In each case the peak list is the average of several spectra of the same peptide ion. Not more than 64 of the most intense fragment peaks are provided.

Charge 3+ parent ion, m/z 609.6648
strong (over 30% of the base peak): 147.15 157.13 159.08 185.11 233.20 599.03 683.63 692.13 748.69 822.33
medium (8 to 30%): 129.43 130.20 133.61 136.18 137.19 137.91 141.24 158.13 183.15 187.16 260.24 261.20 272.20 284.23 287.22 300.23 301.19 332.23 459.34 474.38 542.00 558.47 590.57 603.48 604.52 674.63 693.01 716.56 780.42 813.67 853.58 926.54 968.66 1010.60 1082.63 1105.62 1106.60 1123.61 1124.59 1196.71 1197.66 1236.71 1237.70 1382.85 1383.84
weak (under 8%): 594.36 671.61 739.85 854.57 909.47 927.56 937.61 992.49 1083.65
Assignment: ALFLWNNDHIETLIK
Confidence: high, 99%
Could also be: none
Mods: none
Chemical formula: C86H131N21O23
Explained intensity: 56%
Labelled peaks: 147.15 y1, 157.13 a2, 159.08 immonium W, 185.11 b2, 187.16 y3++, 260.24 y2, 332.23 b3, 474.38 y4, 542.00 y9++, 599.03 y10++, 603.48 y5, 692.13 y11++, 716.56 y6, 748.69 y12++, 822.33 y13++, 853.58 y7, 854.57 y7 iso1, 968.66 y8, 1082.63 y9, 1083.65 y9 iso1, 1196.71 y10, 1197.66 y10 iso1, 1382.85 y11

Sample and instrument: Sample: Zea mays. Dissociation method: HCD. Fragment masses are of low resolution, good to about 0.5 m/z.